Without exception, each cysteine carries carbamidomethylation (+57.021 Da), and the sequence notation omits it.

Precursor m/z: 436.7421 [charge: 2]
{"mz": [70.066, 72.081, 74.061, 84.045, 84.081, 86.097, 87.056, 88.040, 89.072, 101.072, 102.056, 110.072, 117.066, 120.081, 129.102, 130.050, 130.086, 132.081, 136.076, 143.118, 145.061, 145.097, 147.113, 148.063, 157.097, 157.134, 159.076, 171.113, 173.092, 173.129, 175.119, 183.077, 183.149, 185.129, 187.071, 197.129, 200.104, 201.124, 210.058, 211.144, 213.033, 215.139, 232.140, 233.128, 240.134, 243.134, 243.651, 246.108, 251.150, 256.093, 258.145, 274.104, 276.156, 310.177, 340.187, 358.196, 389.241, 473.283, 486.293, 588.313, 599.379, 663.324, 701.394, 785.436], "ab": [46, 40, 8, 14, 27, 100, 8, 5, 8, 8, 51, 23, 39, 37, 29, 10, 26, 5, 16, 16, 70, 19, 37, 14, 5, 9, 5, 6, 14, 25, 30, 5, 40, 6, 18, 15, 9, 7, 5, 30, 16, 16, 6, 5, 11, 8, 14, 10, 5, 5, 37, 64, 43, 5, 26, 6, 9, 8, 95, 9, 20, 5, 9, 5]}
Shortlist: {"SGEIPIEK": 0.99}
Elemental formula: C38H65N9O14
Monoisotopic mass: 871.4651 Da
Precursor mass error: +5.2 ppm
Intensity explained: 67%
Observed mass: 871.470 Da
Order not shown by the fragments: none
Ions assigned:
  147.113 y1
  276.156 y2
  389.241 y3
  486.293 y4
  243.651 y4^2+
  599.379 y5
  785.436 y7
  145.061 b2
  274.104 b3
  129.102 y1-18
  130.086 y1-17
  258.145 y2-18
  256.093 b3-18
  117.066 a2
  246.108 a3
  159.076 internal GE-28
  183.149 internal IP-28
  187.071 internal GE
  211.144 internal IP
  215.139 internal EI-28
  243.134 internal EI
  340.187 internal EIP
  70.066 imm(P)
  84.045 imm(E-18)
  84.081 imm(K-17)
  86.097 imm(L/I)
  102.056 imm(E)

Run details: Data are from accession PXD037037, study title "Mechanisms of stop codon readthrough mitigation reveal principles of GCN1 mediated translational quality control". Organisms in this study: Caenorhabditis elegans and Homo sapiens. For digestion, trypsin was used. Spectra were acquired by HCD fragmentation; the instrument was Q Exactive HF.